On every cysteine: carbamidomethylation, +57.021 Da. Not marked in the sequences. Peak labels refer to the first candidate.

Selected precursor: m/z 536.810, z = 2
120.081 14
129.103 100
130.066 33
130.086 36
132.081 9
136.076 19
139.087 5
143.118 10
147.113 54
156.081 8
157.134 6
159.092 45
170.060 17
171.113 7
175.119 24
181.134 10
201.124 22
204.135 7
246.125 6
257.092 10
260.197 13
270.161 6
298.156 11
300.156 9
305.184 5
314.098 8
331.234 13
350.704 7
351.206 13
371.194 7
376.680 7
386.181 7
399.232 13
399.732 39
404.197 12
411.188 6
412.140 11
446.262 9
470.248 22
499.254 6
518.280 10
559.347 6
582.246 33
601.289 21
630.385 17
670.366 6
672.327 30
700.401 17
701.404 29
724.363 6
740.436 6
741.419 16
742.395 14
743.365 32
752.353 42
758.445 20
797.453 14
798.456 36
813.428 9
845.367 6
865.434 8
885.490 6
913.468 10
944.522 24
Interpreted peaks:
y_1 +K	147.113
y_2 +L	260.197
y_3 +A	331.234
y_4 +D	446.262
y_5 +L	559.347
y_6 +A	630.385
y_7 +Q	758.445
y_8 +W	944.522
b_6	742.395
b_7 +A	813.428
y_1-H2O	129.103
y_1-NH3	130.086
y_7-H2O	740.436
y_7-NH3	741.419
b_2-NH3	298.156
int(ALD)	300.156
int(ALDA)	371.194
int(WQA)	386.181
immonium W	159.092
ID: KWQALDALK
How sure: 99%
Chemical formula: C50H81N13O13
Backbone bonds with an ion: 8 of 8
From protein: Putative cuticle protein (BmorCPH3, C0H6F9)
Position in protein: 104-112
Observed mass: 1071.605 Da
Order not shown by the fragments: none
Probable second peptide in the scan: HGGCLGLGLAAMGTHR (3+, m/z 536.60): y_1 175.119, b_4 412.140, y_4 470.248, b_6 582.246, y_5 601.289, y_6 672.327, y_7 743.365, b_8 752.353, b_9 865.434, y_9 913.468

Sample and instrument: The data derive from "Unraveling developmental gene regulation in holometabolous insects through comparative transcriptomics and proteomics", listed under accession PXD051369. The sample analysed here came from Bombyx mori. Conditions of this sample: material: whole animal; time: pupa, day 3 post-pupation; stage: pupa. Protease: trypsin. How were the spectra acquired? On Orbitrap Exploris 480, using HCD.